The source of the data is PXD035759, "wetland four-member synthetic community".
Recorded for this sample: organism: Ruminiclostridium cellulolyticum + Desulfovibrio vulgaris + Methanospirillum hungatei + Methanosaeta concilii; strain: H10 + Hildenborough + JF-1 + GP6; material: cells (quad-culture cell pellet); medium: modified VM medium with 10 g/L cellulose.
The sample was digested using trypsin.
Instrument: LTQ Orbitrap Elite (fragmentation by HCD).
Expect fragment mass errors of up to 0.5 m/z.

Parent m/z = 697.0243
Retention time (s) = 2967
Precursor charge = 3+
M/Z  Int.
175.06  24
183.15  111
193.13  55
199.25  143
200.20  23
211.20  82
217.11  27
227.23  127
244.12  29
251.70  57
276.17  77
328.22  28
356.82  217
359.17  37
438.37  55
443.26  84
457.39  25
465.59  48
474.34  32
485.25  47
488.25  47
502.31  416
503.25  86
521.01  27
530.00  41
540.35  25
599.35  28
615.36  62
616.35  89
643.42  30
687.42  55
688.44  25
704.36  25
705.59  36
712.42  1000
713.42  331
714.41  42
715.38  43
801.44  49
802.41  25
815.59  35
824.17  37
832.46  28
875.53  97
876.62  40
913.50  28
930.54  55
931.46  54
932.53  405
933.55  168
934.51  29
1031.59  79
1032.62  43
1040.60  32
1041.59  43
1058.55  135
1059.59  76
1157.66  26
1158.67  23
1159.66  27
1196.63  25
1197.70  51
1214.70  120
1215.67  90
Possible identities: {"ILTDPFNEQVGYPLPETR": "confident, 99%"}
Monoisotopic mass: 2088.0528 Da | Error: -0.8 ppm | Matched intensity: 80% | Bond coverage: 14 of 17 | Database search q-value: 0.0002 | Protein: Zn-dependent hydrolase of the beta-lactamase fold protein (Ccel_1093, B8HZV2) | Protein positions: 21-38 | Taxon: Ruminiclostridium cellulolyticum | Measured neutral mass: 2088.051 Da
Explained peaks: a2 at 199.25, b2 at 227.23, y4++ at 251.70, y2 at 276.17, b3 at 328.22, y6++ at 356.82, y7++ at 438.37, b4 at 443.26, y4-NH3 at 485.25, y4 at 502.31, y4 13C at 503.25, b9++ at 530.00, b5 at 540.35, y5 at 615.36, b6 at 687.42, b6 13C at 688.44, y6 at 712.42, y6 13C at 713.42, b7 at 801.44, b7 13C at 802.41, y14++ at 824.17, y7 at 875.53, y7 13C at 876.62, b8-NH3 at 913.50, b8 at 930.54, y8 at 932.53, y8 13C at 933.55, y9 at 1031.59, y9 13C at 1032.62, b9-H2O at 1040.60, b9 at 1058.55, b9 13C at 1059.59, b10 at 1157.66, b10 13C at 1158.67, y10 at 1159.66, b11-H2O at 1196.63, b11 at 1214.70, b11 13C at 1215.67